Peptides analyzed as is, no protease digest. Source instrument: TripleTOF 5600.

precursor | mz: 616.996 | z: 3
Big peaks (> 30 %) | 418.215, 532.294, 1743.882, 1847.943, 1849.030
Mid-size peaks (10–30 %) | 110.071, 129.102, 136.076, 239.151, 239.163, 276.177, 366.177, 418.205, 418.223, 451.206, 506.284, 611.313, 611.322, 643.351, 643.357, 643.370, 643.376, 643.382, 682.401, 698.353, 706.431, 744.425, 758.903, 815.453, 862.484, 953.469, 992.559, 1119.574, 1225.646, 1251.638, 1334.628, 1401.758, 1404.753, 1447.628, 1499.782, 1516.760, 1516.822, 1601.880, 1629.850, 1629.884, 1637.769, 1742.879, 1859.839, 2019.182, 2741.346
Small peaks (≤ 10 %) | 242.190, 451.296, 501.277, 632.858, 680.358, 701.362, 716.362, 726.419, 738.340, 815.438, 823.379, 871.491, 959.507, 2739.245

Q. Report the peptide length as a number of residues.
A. Length: 15 residues.

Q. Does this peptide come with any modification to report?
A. Nope.

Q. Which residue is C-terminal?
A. Serine (S)

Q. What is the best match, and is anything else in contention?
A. RFNPKTFFILHDINS
Reliability: high, 99%

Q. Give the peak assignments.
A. 110.071 [imm(H)]; 276.177 [a2]; 366.177 [internal LHD]; 418.223 [b3]; 611.322 [precursor-17^3]; 632.858 [b10^2]; 643.370 [b5]; 698.353 [y6]; 726.419 [b6-18]; 744.425 [b6]; 758.903 [b12^2]; 815.453 [b13^2]; 1401.758 [b11]; 1499.782 [b12-17]; 1516.822 [b12]; 1629.884 [b13]

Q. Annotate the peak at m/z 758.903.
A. The ion observed at m/z 758.903 is b12^2. It represents the first 12 residues (RFNPKTFFILHD), charge 2+.

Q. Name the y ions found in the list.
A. y6.

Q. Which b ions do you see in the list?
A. b3, b5, b6, b10, b11, b12 and b13.

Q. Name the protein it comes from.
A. Nucleobindin-1 (NUCB1, Q02818), residues 242 to 256.